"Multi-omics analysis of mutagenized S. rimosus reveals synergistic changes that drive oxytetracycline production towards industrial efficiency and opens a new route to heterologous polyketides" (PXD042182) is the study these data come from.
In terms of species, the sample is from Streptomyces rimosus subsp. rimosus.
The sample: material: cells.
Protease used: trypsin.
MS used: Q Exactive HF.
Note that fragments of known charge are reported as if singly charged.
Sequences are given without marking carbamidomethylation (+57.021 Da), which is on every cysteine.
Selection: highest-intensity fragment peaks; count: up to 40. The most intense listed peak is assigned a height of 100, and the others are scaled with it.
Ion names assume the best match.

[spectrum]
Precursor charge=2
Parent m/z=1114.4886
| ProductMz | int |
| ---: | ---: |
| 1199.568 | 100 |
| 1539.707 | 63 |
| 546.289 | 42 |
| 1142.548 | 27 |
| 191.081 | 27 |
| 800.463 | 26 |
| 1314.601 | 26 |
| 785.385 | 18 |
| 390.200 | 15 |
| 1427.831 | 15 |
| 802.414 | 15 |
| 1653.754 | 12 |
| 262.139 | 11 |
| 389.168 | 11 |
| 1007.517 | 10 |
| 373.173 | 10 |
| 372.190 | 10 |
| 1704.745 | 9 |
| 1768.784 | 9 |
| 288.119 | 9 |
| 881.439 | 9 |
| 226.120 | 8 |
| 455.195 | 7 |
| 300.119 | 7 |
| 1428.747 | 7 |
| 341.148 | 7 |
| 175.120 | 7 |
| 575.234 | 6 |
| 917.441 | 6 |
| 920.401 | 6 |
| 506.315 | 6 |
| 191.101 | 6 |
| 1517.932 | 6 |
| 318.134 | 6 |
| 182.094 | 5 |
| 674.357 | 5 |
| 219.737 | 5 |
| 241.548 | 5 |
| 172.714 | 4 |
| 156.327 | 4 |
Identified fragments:
ion	m/z
y2+ +DK	262.139
y3+ +Q	390.200
y5+ +GV	546.289
y6+ +Q	674.357
y7+ +Q	802.414
y8+ +D	917.441
y10+ +PQ	1142.548
y11+ +G	1199.568
y12+ +D	1314.601
y14+ +PQ	1539.707
y16+ +GG	1653.754
y17+ +D	1768.784
y18++ +A	920.401
b3+ +TSE	318.134
b4+ +A	389.168
b6+ +AD	575.234
y3-H2O+	372.190
y3-NH3+	373.173
y7-NH3+	785.385
b3-H2O+	300.119
internal-PQ	226.120
internal-SEA	288.119
internal-PQD	341.148
Putative peptide: TSEAADGGPQDGPQDQQGVQDK
Confidence: near certain
Alternatives: none
Precursor error: +0.1 ppm
Source protein: Daunorubicin/doxorubicin resistance ATP-binding protein DrrA (drrA16, A0ABY3Z9W8)
Residues: 323-344
Order taken from the database: T1-E3, P9-Q10, P13-Q14, G18-V19, D21-K22